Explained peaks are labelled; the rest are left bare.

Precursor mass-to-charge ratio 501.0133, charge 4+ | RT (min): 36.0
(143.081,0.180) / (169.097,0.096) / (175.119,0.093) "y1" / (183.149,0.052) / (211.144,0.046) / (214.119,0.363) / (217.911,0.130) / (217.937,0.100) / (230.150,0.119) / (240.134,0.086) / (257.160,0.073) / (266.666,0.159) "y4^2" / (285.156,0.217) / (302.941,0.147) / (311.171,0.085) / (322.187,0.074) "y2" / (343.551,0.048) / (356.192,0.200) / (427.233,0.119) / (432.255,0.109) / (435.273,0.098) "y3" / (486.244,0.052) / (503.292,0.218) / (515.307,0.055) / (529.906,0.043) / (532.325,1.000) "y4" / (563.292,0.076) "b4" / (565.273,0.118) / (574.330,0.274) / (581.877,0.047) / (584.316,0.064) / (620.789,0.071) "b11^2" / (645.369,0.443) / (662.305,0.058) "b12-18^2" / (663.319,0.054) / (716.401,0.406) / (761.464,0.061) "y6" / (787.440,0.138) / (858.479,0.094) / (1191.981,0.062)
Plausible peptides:
  YDRKQSGYGGQTKPIFR | 90%
PTMs: none
Matched intensity: 29%
Precursor neutral mass: 2000.024 Da
Order taken from the database: Y1-K4, Q5-Q11, T12-K13

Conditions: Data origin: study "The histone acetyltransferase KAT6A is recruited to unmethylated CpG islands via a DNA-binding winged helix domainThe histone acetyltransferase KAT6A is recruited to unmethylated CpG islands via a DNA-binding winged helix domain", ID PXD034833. Source organism: Homo sapiens. Recorded for this sample: strain: HEK293; material: cells; extract: FLAG immunoprecipitation. Digested with trypsin. MS/MS on Q Exactive HF, fragmentation by HCD.